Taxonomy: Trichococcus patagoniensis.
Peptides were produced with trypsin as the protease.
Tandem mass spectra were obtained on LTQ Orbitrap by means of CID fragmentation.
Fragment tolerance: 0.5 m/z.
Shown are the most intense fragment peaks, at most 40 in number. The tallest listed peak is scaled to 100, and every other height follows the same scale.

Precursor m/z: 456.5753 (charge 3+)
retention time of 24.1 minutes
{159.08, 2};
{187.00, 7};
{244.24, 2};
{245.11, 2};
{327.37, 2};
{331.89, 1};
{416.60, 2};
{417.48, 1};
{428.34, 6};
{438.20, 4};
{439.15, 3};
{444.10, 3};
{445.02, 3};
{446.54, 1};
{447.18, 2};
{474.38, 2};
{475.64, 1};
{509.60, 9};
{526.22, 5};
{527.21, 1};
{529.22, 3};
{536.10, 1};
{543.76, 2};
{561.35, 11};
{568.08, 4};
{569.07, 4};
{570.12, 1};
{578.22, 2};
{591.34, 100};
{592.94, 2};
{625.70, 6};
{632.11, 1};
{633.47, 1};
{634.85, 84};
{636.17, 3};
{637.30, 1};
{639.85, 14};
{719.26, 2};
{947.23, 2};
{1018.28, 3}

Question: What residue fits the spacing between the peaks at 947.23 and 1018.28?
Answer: It works out to 71.05, which fits alanine (A) (residue mass 71.04).

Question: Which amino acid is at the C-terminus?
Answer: K, lysine.

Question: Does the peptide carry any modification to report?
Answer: None to report.

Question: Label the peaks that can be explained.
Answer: 245.11 -> y4 2+, 719.26 -> y6, 416.60 -> y7 2+, 947.23 -> y8, 1018.28 -> y9, 509.60 -> y9 2+, 591.34 -> y10 2+, 634.85 -> y11 2+, 187.00 -> b2, 625.70 -> y11-H2O 2+

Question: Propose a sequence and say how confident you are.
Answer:
1) VSYADITEDVKK (secure)

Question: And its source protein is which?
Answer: Thiamine phosphate synthase YjbQ (UPF0047 family) (C8U37_11142, A0A2T5IJG0), residues 17 to 28.

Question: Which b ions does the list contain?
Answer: b2.